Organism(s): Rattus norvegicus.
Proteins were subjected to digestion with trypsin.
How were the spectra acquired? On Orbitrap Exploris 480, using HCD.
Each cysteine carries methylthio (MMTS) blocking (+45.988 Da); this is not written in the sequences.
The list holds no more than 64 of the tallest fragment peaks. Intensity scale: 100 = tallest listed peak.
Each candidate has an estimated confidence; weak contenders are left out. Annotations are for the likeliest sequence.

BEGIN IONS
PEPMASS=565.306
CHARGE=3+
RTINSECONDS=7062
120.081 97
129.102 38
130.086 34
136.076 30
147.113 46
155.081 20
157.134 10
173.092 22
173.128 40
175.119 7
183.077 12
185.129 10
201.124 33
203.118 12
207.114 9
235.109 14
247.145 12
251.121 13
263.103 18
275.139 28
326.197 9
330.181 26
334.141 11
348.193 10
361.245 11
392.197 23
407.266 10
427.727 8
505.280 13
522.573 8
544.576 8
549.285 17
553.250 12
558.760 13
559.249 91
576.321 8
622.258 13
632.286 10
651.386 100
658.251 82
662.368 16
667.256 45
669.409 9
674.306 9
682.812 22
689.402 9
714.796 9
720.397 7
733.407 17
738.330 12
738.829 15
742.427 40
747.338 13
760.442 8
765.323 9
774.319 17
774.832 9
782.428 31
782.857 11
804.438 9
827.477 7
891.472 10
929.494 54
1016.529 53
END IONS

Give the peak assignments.
Imm-F 120.08
y1 175.12
a2 235.11
b2 263.10
b3 334.14
y4 549.29
y5 662.37
y6-CH4SO 669.41
y6 733.41
y7 804.44
y8-CH4SO 827.48
y8 891.47

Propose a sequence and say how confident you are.
FDALALATSAALM(ox)NIR
Conf.: 99%